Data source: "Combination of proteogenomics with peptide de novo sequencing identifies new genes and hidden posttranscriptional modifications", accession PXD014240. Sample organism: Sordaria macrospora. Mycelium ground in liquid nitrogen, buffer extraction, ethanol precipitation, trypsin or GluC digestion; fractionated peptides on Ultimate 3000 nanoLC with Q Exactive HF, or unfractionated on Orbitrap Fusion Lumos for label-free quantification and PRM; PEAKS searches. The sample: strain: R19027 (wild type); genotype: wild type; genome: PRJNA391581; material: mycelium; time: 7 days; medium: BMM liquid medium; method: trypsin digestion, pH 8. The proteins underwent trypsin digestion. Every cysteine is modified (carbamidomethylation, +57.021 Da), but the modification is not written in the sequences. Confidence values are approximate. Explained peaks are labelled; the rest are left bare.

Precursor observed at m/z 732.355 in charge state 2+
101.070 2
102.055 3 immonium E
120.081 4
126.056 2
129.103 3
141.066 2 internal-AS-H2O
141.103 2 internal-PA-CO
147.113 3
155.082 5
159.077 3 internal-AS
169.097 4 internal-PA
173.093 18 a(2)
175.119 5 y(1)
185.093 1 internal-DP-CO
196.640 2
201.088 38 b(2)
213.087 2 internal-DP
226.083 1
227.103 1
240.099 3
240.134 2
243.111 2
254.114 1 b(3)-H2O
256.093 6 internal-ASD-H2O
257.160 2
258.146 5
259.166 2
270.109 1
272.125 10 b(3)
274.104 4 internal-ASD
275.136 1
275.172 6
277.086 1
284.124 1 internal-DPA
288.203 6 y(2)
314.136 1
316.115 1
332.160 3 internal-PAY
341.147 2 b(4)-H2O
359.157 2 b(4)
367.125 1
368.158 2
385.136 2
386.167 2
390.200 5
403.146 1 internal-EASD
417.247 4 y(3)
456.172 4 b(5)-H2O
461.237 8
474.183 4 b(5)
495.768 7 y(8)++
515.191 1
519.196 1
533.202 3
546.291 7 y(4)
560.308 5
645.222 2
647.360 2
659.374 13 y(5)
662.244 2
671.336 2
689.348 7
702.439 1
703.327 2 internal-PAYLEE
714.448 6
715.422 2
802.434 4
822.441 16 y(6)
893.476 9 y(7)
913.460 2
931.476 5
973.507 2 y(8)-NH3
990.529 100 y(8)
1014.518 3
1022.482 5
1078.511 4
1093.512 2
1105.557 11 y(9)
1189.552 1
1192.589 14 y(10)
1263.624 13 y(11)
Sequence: AEASDPAYLEEIR (confidence 0.99)
Mods: none
Elemental formula: C63H98N16O24
Cleavages seen: 11 of 12
Protein's organism: Sordaria macrospora
Measured neutral mass: 1462.695 Da
Termini: one end was not made by the enzyme